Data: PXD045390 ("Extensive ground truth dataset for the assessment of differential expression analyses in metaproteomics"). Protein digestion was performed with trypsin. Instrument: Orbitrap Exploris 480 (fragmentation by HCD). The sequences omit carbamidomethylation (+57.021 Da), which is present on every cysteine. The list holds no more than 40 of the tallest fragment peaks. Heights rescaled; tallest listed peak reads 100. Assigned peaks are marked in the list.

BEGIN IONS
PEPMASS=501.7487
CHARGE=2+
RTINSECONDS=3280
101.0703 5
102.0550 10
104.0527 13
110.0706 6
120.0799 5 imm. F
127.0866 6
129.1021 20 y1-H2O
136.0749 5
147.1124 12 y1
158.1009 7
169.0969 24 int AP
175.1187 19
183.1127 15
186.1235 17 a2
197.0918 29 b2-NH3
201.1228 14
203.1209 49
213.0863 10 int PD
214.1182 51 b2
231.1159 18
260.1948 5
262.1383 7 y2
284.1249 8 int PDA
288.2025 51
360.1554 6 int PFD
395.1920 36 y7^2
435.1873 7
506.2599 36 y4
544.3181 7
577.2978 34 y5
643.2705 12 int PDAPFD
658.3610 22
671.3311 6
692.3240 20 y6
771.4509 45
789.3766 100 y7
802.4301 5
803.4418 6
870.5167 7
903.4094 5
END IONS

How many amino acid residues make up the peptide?
The peptide has 9 residues.

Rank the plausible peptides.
{"VNPDAPFDK": 0.99}
Further peaks fit a co-eluting peptide: MVLNQQIR (2+), giving y1 at 175.12 | b2 at 231.12 | y2 at 288.20 | y4 at 544.32 | y5 at 658.36 | y6 at 771.45 | y7 at 870.52